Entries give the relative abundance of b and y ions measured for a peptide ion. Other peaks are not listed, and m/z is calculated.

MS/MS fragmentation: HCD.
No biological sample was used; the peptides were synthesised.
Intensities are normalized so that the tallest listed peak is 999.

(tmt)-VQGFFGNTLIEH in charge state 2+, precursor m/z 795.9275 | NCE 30
(156.077 : 999) (y1+),
(285.119 : 559) (y2+),
(329.239 : 140) (b1+),
(398.203 : 250) (y3+),
(457.297 : 90) (b2+),
(511.287 : 60) (y4+),
(514.319 : 40) (b3+),
(612.335 : 30) (y5+),
(661.387 : 180) (b4+),
(783.400 : 20) (y7+),
(808.456 : 170) (b5+),
(865.477 : 90) (b6+),
(930.468 : 20) (y8+),
(979.520 : 170) (b7+),
(1080.568 : 330) (b8+),
(1134.558 : 20) (y10+),
(1193.652 : 490) (b9+),
(1262.616 : 20) (y11+),
(1306.736 : 400) (b10+),
(1435.778 : 390) (b11+)

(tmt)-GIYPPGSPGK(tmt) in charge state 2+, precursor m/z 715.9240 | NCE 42
(287.192 : 829) (b1+),
(376.276 : 180) (y1+),
(386.232 : 60) (y6++),
(400.276 : 999) (b2+),
(433.297 : 80) (y2+),
(434.758 : 150) (y7++),
(530.350 : 579) (y3+),
(563.339 : 440) (b3+),
(617.382 : 100) (y4+),
(660.392 : 30) (b4+),
(674.403 : 130) (y5+),
(771.456 : 310) (y6+),
(814.466 : 20) (b6+),
(868.509 : 310) (y7+),
(901.498 : 30) (b7+),
(1031.572 : 30) (y8+)

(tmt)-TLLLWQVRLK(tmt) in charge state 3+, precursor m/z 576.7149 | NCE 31
(376.276 : 500) (y1+),
(489.360 : 500) (y2+),
(557.386 : 500) (b3+),
(620.392 : 250) (b8++),
(670.470 : 999) (b4+),
(699.463 : 500) (y9++),
(856.549 : 250) (b5+)

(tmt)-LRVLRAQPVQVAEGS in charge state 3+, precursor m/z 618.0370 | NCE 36
(106.050 : 325) (y1+),
(163.071 : 314) (y2+),
(292.114 : 46) (y3+),
(363.151 : 23) (y4+),
(434.308 : 23) (b5++),
(469.827 : 12) (b6++),
(499.355 : 12) (b2+),
(533.856 : 58) (b7++),
(582.382 : 23) (b8++),
(631.917 : 209) (b9++),
(695.946 : 999) (b10++),
(745.480 : 581) (b11++),
(780.999 : 569) (b12++),
(845.520 : 383) (b13++),
(874.031 : 105) (b14++)

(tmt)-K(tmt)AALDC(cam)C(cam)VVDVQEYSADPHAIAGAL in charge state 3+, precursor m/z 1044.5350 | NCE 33
(260.160 : 10) (y3+),
(294.218 : 10) (b1++),
(331.198 : 10) (y4+),
(365.255 : 30) (b3++),
(421.797 : 30) (b4++),
(479.310 : 290) (b5++),
(515.319 : 20) (y6+),
(559.326 : 50) (b6++),
(587.428 : 30) (b1+),
(639.341 : 380) (b7++),
(652.378 : 20) (y7+),
(658.465 : 10) (b2+),
(688.875 : 440) (b8++),
(729.502 : 30) (b3+),
(738.409 : 270) (b9++),
(749.430 : 360) (y8+),
(795.923 : 999) (b10++),
(842.586 : 30) (b4+),
(845.457 : 220) (b11++),
(864.457 : 30) (y9+),
(909.486 : 130) (b12++),
(935.495 : 10) (y10+),
(957.613 : 80) (b5+),
(974.008 : 150) (b13++),
(1022.527 : 40) (y11+),
(1055.539 : 40) (b14++),
(1099.055 : 10) (b15++),
(1117.644 : 20) (b6+),
(1185.590 : 30) (y12+),
(1192.087 : 170) (b17++),
(1277.675 : 30) (b7+),
(1314.632 : 30) (y13+),
(1376.743 : 30) (b8+),
(1442.691 : 10) (y14+),
(1475.812 : 20) (b9+),
(1590.838 : 30) (b10+),
(1656.786 : 10) (y16+)

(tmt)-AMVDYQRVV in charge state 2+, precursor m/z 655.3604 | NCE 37
(118.086 : 7) (y1+),
(217.155 : 41) (y2+),
(301.207 : 226) (b1+),
(373.256 : 34) (y3+),
(432.248 : 198) (b2+),
(501.314 : 27) (y4+),
(531.316 : 150) (b3+),
(547.287 : 417) (b7++),
(596.821 : 55) (b8++),
(646.343 : 999) (b4+),
(664.378 : 684) (y5+),
(779.405 : 68) (y6+),
(809.406 : 178) (b5+),
(878.473 : 62) (y7+),
(937.465 : 116) (b6+),
(1009.514 : 130) (y8+)

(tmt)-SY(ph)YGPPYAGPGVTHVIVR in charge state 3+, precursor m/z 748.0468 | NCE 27
(175.119 : 140) (y1+),
(274.187 : 70) (y2+),
(312.203 : 40) (y5++),
(362.727 : 60) (y6++),
(387.271 : 100) (y3+),
(412.261 : 50) (y7++),
(486.340 : 70) (y4+),
(489.298 : 989) (y9++),
(517.809 : 949) (y10++),
(553.327 : 500) (y11++),
(560.232 : 40) (b2+),
(623.399 : 110) (y5+),
(683.385 : 180) (y13++),
(723.295 : 100) (b3+),
(724.446 : 320) (y6+),
(731.912 : 170) (y14++),
(780.317 : 999) (b4+),
(823.515 : 60) (y7+),
(877.369 : 320) (b5+),
(878.900 : 50) (b14++),
(880.536 : 100) (y8+),
(928.435 : 40) (b15++),
(977.589 : 480) (y9+),
(1034.611 : 589) (y10+),
(1105.648 : 310) (y11+),
(1137.486 : 220) (b7+),
(1208.523 : 260) (b8+),
(1265.544 : 270) (b9+),
(1268.711 : 80) (y12+),
(1365.764 : 80) (y13+)

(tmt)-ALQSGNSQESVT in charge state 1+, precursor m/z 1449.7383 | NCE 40
(301.207 : 999) (b1+),
(414.291 : 589) (b2+),
(542.350 : 400) (b3+),
(629.382 : 130) (b4+),
(686.403 : 80) (b5+),
(800.446 : 130) (b6+),
(887.478 : 60) (b7+),
(1015.537 : 40) (b8+),
(1144.580 : 20) (b9+)

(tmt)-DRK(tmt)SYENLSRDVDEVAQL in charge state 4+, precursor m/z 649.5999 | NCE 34
(132.102 : 136) (y1+),
(260.160 : 37) (y2+),
(345.197 : 62) (b1+),
(569.990 : 37) (b10+++),
(608.332 : 136) (b11+++),
(619.351 : 49) (b6++),
(641.355 : 37) (b12+++),
(676.372 : 25) (b7++),
(679.697 : 863) (b13+++),
(722.711 : 999) (b14+++),
(755.734 : 419) (b15+++),
(779.413 : 247) (b16+++),
(822.099 : 62) (b17+++),
(1019.042 : 49) (b13++),
(1083.563 : 37) (b14++),
(1133.097 : 25) (b15++),
(1168.616 : 25) (b16++)

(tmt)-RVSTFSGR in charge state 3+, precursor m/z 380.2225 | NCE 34
(175.119 : 749) (y1+),
(193.639 : 330) (b1++),
(232.140 : 160) (y2+),
(233.624 : 100) (y4++),
(243.174 : 60) (b2++),
(286.690 : 80) (b3++),
(319.172 : 999) (y3+),
(337.213 : 120) (b4++),
(410.748 : 230) (b5++),
(454.264 : 320) (b6++),
(466.241 : 839) (y4+),
(482.774 : 350) (b7++),
(567.289 : 330) (y5+),
(654.321 : 230) (y6+),
(753.389 : 110) (y7+)

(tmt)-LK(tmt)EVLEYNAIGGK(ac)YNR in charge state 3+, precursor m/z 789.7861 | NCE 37
(175.119 : 160) (y1+),
(289.162 : 40) (y2+),
(343.254 : 80) (b1+),
(350.760 : 70) (b2++),
(415.281 : 699) (b3++),
(425.233 : 10) (y7++),
(452.225 : 60) (y3+),
(464.815 : 589) (b4++),
(521.357 : 490) (b5++),
(585.879 : 999) (b6++),
(622.331 : 20) (y4+),
(667.410 : 330) (b7++),
(679.352 : 120) (y5+),
(700.512 : 30) (b2+),
(724.432 : 759) (b8++),
(736.374 : 739) (y6+),
(759.950 : 370) (b9++),
(816.492 : 40) (b10++),
(829.555 : 90) (b3+),
(845.003 : 10) (b11++),
(849.458 : 290) (y7+),
(873.514 : 20) (b12++),
(920.495 : 240) (y8+),
(928.623 : 70) (b4+),
(1013.052 : 30) (y15++),
(1034.538 : 220) (y9+),
(1041.707 : 60) (b5+),
(1170.750 : 90) (b6+),
(1197.601 : 190) (y10+),
(1326.644 : 110) (y11+),
(1333.813 : 20) (b7+),
(1439.728 : 60) (y12+),
(1447.856 : 20) (b8+)

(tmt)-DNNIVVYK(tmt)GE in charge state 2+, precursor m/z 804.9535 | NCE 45
(345.197 : 450) (b1+),
(459.240 : 310) (b2+),
(562.340 : 130) (y3+),
(573.283 : 999) (b3+),
(686.367 : 440) (b4+),
(725.403 : 110) (y4+),
(785.435 : 280) (b5+),
(824.472 : 60) (y5+),
(884.504 : 70) (b6+),
(923.540 : 30) (y6+),
(1047.567 : 10) (b7+)

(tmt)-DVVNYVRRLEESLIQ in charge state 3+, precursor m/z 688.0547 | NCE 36
(147.076 : 999) (y1+),
(260.160 : 357) (y2+),
(345.197 : 214) (b1+),
(444.266 : 143) (b2+),
(657.377 : 143) (b4+),
(801.944 : 71) (b11++),
(831.446 : 71) (y7+),
(845.460 : 214) (b12++),
(859.483 : 214) (y14++),
(902.002 : 285) (b13++),
(958.544 : 143) (b14++)